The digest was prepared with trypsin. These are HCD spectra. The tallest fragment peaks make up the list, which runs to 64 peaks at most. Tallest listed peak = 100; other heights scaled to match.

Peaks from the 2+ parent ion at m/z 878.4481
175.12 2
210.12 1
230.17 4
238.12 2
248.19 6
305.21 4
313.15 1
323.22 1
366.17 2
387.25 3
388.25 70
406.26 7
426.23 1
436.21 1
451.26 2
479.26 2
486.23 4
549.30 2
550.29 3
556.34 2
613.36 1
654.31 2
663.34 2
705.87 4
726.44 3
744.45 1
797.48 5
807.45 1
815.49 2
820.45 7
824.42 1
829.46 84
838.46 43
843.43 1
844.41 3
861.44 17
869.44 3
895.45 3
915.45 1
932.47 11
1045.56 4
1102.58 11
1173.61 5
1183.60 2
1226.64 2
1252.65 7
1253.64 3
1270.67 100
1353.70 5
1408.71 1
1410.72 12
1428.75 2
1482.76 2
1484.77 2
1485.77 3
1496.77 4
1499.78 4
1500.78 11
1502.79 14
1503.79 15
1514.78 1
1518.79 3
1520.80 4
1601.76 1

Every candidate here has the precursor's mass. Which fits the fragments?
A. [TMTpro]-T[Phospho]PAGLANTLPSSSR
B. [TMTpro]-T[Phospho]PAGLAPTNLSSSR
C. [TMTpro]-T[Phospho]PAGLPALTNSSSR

[TMTpro]-T[Phospho]PAGLAPTNLSSSR, labeled B. Ion matches (b and y): 12 for A, 14 for B and 10 for C.

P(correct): 99%
Fragment matches:
175.12 y1
305.21 intact tag
313.15 internal PTN
426.23 internal PTNL
436.21 y4
486.23 b1
549.30 y5
556.34 b3-H3PO4
613.36 b4-H3PO4
654.31 b3
663.34 y6
726.44 b5-H3PO4
797.48 b6-H3PO4
824.42 b5
829.46 precursor-H3PO4++
843.43 y8-H2O
844.41 y8-NH3
861.44 y8
869.44 precursor-H2O++
895.45 b6
915.45 y9-NH3
932.47 y9
1045.56 y10
1102.58 y11
1173.61 y12
1252.65 y13-H2O
1253.64 y13-NH3
1270.67 y13